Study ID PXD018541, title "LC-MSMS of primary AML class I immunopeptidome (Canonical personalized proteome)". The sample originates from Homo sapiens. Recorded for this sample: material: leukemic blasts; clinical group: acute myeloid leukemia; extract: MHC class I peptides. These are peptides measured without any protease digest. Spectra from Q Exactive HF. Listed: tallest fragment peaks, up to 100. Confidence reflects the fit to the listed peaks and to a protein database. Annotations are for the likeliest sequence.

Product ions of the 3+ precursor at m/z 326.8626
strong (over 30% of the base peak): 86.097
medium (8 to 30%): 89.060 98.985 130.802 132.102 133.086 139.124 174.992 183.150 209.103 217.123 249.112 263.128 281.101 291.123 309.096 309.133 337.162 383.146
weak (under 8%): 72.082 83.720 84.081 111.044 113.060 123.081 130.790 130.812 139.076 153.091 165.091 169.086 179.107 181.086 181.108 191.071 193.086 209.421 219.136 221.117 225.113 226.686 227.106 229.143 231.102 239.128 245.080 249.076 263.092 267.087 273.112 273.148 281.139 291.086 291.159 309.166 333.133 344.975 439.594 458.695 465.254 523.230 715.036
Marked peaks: 132.102 y1, 209.103 b2, 337.162 b3, 169.086 b3++, 465.254 b4, 273.148 b5-NH3++, 181.108 a2, 309.166 a3, 84.081 Imm-K-NH3, 86.097 Imm-L/I
ID: AHQKPITAL
ID confidence: fairly high
Other candidates: nothing close
Formula: C44H75N13O12; Share of listed intensity explained: 32%; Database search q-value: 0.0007; From protein: Sterol regulatory element-binding protein cleavage-activating protein (SCAP, Q12770); Position in protein: 1077-1085; Measured neutral mass: 977.566 Da; Stretches of unproven order: A1-H2, P5-A8